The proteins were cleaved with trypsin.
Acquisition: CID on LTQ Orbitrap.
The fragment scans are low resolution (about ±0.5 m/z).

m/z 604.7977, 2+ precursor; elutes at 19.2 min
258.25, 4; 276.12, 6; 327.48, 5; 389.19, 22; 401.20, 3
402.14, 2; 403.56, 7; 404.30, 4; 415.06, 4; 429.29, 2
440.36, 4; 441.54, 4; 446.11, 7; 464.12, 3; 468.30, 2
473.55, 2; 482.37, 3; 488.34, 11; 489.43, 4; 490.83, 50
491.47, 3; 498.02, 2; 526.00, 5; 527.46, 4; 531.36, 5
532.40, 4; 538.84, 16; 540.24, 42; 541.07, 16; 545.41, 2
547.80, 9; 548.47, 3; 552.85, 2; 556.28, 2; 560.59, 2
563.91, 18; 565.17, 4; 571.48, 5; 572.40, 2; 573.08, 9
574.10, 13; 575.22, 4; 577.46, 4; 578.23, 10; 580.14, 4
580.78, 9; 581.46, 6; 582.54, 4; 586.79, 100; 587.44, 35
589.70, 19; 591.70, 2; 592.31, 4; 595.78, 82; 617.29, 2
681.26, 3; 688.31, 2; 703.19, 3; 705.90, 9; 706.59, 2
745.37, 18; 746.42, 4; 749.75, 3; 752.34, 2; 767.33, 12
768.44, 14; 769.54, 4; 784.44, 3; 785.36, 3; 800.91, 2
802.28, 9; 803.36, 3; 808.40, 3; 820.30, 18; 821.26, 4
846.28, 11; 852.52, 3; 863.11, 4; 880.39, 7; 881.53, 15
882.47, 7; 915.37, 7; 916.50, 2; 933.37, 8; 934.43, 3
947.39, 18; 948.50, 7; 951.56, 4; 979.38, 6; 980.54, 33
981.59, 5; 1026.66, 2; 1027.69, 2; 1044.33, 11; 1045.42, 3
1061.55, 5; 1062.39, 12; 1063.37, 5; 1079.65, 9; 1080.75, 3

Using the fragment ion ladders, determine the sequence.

For the precursor at m/z 604.7977 in charge state 2+, the neutral mass is 1207.581 Da.

Reading from the C-terminal end, the y series starts at water plus a proton (19.018):
y2 276.12: +257.10 = a gap that may be A + W, or C(+57.02) + P, or E + K/Q, or R + T (this step gives no order)
y3 389.19: +113.07 = L/I
y4 488.34: +99.15 = V
y5 617.29: +128.95 = E
y6 745.37: +128.08 = K/Q
y7 846.28: +100.91 = T
y8 947.39: +101.11 = T
Going from the last y ion to the whole peptide (MH+): 261.20 = a gap that may be C(+57.02) + T, or F + N, or M(+15.99) + N (this step gives no order)

The b series is read from the N-terminus and starts from a proton (1.007):
b 464.12: +463.11 = a stretch of undetermined residues
b 592.31: +128.19 = K/Q
b 820.30: +227.99 = a gap that may be D + L/I, or E + V, or M + P, or N + N (this step gives no order)
b 933.37: +113.07 = L/I
b 1062.39: +129.02 = E
Gap from the last b ion to MH+ - H2O: 128.19 = K/Q

Together the steps give (261.20 Da)TT(K/Q)EVLE(K/Q), with each open stretch written as its mass. L is written for L/I.

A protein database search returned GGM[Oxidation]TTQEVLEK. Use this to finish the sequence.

261.20 = GGM[Oxidation] (calculated 261.078)
Total: 1207.575 Da calculated, 1207.581 Da from the precursor.

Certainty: 99%
Peak labels: 595.78 (prec-H2O 2+), 389.19 (y3), 820.30 (b8), 745.37 (y6), 947.39 (y8), 538.84 (y9-H2O 2+), 574.10 (b6-H2O), 1062.39 (b10), 488.34 (y4), 846.28 (y7), 802.28 (b8-H2O), 547.80 (y9 2+), 933.37 (b9), 446.11 (b5-H2O), 948.50 (y8 M+1), 915.37 (b9-H2O), 276.12 (y2), 1063.37 (b10 M+1), 489.43 (y4 M+1), 592.31 (b6), 821.26 (b8 M+1), 746.42 (y6 M+1), 703.19 (b7-H2O), 934.43 (b9 M+1), 464.12 (b5), 617.29 (y5), 916.50 (b9-H2O M+1)